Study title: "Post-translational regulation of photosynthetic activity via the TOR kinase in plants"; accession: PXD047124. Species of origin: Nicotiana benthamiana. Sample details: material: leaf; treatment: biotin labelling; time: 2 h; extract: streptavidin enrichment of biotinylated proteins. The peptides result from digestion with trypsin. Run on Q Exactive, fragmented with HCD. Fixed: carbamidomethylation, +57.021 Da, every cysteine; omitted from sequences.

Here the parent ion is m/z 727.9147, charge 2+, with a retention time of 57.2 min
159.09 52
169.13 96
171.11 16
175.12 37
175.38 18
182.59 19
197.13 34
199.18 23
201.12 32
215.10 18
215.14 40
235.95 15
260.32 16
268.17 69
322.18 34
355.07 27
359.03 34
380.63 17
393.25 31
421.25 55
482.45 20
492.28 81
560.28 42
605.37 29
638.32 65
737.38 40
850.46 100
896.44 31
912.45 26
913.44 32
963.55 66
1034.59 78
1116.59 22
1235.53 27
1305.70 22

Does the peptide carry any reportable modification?
Yes. To report: cyclisation to pyroglutamate on the N-terminus.

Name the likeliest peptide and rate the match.
(pyro)-QIPVALLVSQFEK
How sure: secure, 99%

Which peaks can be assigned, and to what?
171.11 = internal VA, 197.13 = a2, 268.17 = internal PVA, 322.18 = b3, 393.25 = a4, 421.25 = b4, 492.28 = b5, 605.37 = b6, 638.32 = y5, 737.38 = y6, 850.46 = y7, 963.55 = y8, 1034.59 = y9

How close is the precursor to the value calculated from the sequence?
Theoretical m/z 727.9163; mass error -2.2 ppm.

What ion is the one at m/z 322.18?
The identity of the m/z 322.18 peak is b3: the first 3 residues (QIP), charge 1+.